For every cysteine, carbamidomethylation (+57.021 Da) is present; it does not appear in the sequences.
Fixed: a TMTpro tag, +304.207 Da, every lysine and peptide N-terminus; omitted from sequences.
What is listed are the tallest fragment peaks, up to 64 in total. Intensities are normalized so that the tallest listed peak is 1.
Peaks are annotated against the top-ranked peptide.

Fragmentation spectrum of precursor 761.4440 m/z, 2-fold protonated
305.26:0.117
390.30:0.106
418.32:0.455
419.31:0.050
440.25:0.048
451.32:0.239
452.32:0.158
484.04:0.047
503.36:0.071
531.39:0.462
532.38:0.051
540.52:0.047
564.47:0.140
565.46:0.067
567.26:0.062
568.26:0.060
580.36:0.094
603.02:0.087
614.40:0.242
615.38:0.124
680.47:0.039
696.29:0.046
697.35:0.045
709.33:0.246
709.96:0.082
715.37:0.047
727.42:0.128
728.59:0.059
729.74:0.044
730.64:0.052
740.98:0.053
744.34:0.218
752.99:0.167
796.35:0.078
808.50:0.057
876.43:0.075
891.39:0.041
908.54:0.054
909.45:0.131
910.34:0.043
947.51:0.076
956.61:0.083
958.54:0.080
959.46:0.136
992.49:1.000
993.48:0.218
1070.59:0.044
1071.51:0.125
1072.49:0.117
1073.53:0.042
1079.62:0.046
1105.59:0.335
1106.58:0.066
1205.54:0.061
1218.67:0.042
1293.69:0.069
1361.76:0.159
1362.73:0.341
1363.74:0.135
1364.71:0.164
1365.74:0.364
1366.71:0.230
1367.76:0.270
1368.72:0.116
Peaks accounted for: y1 +K at 451.32 | y2 +Y at 614.40 | y3 +L at 727.42 | y6 +DEV at 1070.59 | b1 +F at 452.32 | b2 +D at 567.26 | b3 +E at 696.29 | b5 +VL at 908.54 | b6 +Y at 1071.51 | y4-18 at 808.50 | y2 isotope at 615.38 | y3 isotope at 728.59
Assignment: FDEVLYK
Confidence: probable, 90%
Alternatives: none close
Modifications: only the fixed ones; Theoretical neutral mass: 1520.8736 Da; Mass error: -0.1 ppm; Intensity explained: 15%; Protein: Probable arginine--tRNA ligase, mitochondrial (RARS2, Q5T160)

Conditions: The origin of the sample is Homo sapiens. Conditions of this sample: strain: HEK293; material: streptavidin pulldown of cell lysate; extract: biotinylated proteins (BASU proximity labelling, streptavidin enrichment); mixed conditions: ZIKV sfRNA-BoxB or control RNA motif, Zika virus or mock infection. Cleaved with trypsin. The spectra come from Q Exactive HF, and fragmentation was by CID. MS2 resolution: low (0.5 m/z tolerance).